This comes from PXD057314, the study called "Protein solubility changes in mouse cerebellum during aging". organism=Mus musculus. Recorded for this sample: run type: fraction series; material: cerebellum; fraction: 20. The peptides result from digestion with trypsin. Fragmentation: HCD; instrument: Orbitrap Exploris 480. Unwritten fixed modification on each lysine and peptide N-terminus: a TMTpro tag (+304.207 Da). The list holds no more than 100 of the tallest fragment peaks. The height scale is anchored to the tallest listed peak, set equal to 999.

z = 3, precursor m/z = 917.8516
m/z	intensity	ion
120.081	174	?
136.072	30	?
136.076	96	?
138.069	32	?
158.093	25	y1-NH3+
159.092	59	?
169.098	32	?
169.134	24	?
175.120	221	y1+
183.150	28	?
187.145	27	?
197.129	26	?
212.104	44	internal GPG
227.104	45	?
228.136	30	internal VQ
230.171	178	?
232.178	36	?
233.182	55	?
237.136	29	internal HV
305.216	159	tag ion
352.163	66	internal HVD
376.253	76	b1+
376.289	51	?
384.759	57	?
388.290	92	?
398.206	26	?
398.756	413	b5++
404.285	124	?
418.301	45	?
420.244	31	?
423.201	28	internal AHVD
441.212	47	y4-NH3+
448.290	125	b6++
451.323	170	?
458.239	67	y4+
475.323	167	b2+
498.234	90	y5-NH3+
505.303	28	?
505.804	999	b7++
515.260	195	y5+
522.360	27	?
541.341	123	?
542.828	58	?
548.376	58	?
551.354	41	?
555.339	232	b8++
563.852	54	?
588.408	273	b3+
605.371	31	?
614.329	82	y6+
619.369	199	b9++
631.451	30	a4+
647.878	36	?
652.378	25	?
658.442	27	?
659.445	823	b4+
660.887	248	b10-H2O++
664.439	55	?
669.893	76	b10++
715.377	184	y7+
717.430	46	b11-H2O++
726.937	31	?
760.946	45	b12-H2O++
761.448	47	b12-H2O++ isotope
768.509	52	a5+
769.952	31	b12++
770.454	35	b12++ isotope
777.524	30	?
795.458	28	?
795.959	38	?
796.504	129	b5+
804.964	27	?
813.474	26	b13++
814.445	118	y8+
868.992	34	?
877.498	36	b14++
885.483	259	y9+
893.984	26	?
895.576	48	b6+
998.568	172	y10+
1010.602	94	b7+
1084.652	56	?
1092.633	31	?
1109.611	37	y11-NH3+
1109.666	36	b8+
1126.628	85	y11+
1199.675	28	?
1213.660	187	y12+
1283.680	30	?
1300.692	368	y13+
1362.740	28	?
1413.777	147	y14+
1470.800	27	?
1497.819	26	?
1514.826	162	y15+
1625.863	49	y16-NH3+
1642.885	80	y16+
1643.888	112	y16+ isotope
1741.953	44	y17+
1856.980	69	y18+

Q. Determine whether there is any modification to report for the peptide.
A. Nope.

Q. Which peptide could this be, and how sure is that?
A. AVLAHVDVQTLSSQLAVTVGPGER
Match confidence: high

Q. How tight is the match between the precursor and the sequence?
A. The m/z should be 917.8490 in theory, so the error is +2.8 ppm.